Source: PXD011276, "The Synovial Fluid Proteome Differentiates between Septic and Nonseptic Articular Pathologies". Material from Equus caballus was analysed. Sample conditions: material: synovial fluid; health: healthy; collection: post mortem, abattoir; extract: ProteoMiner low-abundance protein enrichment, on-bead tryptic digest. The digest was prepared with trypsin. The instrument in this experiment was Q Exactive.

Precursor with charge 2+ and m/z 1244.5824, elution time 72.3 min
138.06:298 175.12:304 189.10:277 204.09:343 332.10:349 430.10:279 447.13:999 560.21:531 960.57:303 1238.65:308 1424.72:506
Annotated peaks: 175.12 y1 +R | 960.57 y8 | 1238.65 y10 +YD | 1424.72 y12 +GE | 332.10 b2 +(cam)-NC(cam) | 447.13 b3 +D | 560.21 b4 +L | 430.10 b3-NH3
Putative IDs:
- (cam)-NC(cam)DLFEEVGEYDFQNALIVR - 40%
Neutral mass: 2487.150 Da